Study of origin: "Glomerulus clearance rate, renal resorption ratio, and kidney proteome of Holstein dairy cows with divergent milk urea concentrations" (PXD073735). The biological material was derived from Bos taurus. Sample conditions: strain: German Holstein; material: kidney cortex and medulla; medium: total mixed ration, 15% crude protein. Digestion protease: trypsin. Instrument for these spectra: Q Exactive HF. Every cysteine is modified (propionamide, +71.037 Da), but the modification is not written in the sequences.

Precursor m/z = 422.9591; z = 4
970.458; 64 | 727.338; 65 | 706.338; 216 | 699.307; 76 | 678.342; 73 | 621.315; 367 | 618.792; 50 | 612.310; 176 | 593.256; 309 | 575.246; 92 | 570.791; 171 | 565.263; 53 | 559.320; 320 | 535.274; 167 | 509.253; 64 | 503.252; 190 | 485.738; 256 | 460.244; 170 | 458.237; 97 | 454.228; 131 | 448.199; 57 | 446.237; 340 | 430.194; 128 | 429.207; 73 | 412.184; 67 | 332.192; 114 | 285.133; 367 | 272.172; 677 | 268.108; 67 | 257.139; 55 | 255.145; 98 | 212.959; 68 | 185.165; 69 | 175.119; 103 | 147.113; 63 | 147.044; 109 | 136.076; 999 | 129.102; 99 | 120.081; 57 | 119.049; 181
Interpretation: YFHTAVSRPGDGEPR
Est. probability: 99%
Theoretical neutral mass: 1687.8067 Da
Error: +0.4 ppm
Share of listed intensity explained: 55%
Backbone bonds with an ion: 9 of 14
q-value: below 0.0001
Measured neutral mass: 1687.807 Da
Residues the ladder does not order: F2-H3, S7-R8, P9-D11, G12-E13
Matched peaks:
970.458; 64 (unknown) | 727.338; 65 (y7) | 706.338; 216 (unknown) | 699.307; 76 (unknown) | 678.342; 73 (unknown) | 621.315; 367 (y12^2) | 618.792; 50 (unknown) | 612.310; 176 (y12-H2O^2) | 593.256; 309 (unknown) | 575.246; 92 (unknown) | 570.791; 171 (y11^2) | 565.263; 53 (unknown) | 559.320; 320 (unknown) | 535.274; 167 (y10^2) | 509.253; 64 (y14^3) | 503.252; 190 (unknown) | 485.738; 256 (y9^2) | 460.244; 170 (unknown) | 458.237; 97 (y4) | 454.228; 131 (unknown) | 448.199; 57 (b3) | 446.237; 340 (unknown) | 430.194; 128 (unknown) | 429.207; 73 (unknown) | 412.184; 67 (unknown) | 332.192; 114 (unknown) | 285.133; 367 (int(FH)) | 272.172; 677 (y2) | 268.108; 67 (unknown) | 257.139; 55 (int(FH-CO)) | 255.145; 98 (y2-NH3) | 212.959; 68 (unknown) | 185.165; 69 (unknown) | 175.119; 103 (y1) | 147.113; 63 (unknown) | 147.044; 109 (unknown) | 136.076; 999 (imm(Y)) | 129.102; 99 (unknown) | 120.081; 57 (imm(F)) | 119.049; 181 (unknown)